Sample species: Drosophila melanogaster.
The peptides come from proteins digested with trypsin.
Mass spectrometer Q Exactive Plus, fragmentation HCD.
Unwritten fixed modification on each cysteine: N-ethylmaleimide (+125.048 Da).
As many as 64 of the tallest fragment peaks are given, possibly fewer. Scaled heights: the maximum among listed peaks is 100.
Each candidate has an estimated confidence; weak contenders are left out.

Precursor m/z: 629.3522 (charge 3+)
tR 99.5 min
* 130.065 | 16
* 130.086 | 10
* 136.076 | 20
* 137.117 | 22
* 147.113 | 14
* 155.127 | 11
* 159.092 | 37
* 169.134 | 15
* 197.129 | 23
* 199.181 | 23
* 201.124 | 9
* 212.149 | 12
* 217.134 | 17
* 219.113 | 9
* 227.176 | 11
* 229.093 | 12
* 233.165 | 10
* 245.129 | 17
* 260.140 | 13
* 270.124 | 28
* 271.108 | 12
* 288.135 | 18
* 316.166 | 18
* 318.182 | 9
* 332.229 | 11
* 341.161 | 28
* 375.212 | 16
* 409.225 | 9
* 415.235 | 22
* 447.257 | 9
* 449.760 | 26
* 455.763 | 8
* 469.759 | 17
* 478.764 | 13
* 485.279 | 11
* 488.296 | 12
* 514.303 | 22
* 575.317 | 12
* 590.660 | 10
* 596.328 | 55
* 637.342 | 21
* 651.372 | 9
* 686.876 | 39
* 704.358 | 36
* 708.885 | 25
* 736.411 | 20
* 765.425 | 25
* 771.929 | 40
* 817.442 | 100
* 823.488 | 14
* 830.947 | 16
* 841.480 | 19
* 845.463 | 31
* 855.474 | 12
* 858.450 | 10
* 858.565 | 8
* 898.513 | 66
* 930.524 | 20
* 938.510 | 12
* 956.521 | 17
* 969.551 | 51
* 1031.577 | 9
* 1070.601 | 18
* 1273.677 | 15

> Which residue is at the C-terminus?
Lysine [K].

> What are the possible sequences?
VPFAVVGANTIIEQDGKK 99%

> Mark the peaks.
130.09: y1-NH3
147.11: y1
169.13: a2
197.13: b2
316.17: internal PFA
318.18: internal FAV
332.23: y3
409.23: y7^2+
415.24: b4
447.26: y4
514.30: b5
575.32: y5
596.33: y17^3+
637.34: y12^2+
686.88: y13^2+
704.36: y6
736.41: y14^2+
771.93: y15^2+
817.44: y7
845.46: y16^2+
855.47: b9
930.52: y8
938.51: b10-H2O
956.52: b10
1031.58: y9
1273.68: y12